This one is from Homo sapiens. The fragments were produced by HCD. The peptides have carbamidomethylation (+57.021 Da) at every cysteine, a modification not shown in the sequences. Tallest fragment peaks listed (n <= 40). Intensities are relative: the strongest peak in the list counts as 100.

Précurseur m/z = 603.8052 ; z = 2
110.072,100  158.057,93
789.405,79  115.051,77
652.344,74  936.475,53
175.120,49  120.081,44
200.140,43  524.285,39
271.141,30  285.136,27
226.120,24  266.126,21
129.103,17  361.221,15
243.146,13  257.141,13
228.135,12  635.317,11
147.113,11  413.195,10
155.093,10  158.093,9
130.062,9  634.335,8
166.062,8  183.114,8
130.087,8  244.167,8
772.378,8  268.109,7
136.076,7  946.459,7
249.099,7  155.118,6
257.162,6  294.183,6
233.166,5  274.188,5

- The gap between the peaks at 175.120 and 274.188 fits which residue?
  Taking the difference yields 99.068, in agreement with valine (V), residue mass 99.068.

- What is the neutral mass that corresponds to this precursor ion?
  1205.596 Da, calculated as (m/z − 1.00728) × 2.

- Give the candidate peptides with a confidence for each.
  [Carbamyl]-NIFHQYSVR, probability 0.99

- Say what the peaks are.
  Imm-H 110.072
Imm-F 120.081
a1+ 130.062
Imm-Y 136.076
b1+ 158.057
y1-NH3+ 158.093
y1+ 175.120
a2+ 243.146
internal FH-CO 257.141
y2-NH3+ 257.162
internal HQ 266.126
b2+ 271.141
y2+ 274.188
internal FH 285.136
y3+ 361.221
internal FHQ 413.195
y4+ 524.285
y5-H2O+ 634.335
y5-NH3+ 635.317
y5+ 652.344
y6-NH3+ 772.378
y6+ 789.405
y7+ 936.475